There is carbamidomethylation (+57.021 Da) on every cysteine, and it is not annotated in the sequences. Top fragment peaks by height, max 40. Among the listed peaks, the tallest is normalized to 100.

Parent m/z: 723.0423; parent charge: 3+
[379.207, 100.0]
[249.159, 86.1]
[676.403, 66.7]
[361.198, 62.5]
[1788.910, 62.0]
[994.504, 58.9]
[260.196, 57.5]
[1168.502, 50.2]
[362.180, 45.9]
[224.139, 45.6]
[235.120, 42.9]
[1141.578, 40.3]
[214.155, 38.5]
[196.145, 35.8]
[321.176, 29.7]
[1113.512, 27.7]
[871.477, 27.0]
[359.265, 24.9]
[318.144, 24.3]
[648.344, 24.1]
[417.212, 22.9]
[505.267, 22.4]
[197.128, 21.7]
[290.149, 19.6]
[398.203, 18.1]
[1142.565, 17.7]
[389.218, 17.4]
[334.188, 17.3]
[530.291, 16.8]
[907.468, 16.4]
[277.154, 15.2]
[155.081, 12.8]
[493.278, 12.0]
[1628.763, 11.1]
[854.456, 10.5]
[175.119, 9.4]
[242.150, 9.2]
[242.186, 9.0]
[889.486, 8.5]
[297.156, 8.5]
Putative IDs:
1. QLHPAGATIHFSCAPGYVLK [90%]
Calculated mass: 2166.1044 Da
Matched intensity: 67%
Protein match: Seizure protein 6 homolog (SEZ6, Q53EL9)
Precursor neutral mass: 2166.105 Da
Peak labels:
  155.081 internal PG
  214.155 a2
  224.139 b2-H2O
  235.120 internal HP
  242.150 b2
  242.186 y2-H2O
  260.196 y2
  297.156 internal PAGA
  318.144 internal PGY
  359.265 y3
  361.198 b3-H2O
  362.180 b3-NH3
  379.207 b3
  398.203 internal PAGAT
  417.212 internal PGYV
  505.267 b10-NH3²⁺
  676.403 y6
  871.477 b9-H2O
  889.486 b9
  907.468 y8
  994.504 y9
  1141.578 y10
  1628.763 b16-NH3
  1788.910 y17

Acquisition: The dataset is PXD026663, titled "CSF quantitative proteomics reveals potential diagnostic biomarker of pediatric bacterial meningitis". The sample derives from Homo sapiens. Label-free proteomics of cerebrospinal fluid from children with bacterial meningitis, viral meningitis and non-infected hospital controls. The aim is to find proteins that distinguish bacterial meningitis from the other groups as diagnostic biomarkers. Sample conditions: material: cerebrospinal fluid. The peptides result from digestion with trypsin. Which instrument? Q Exactive. The peak lists were processed by MaxQuant, which moves fragments of known charge to their 1+ m/z.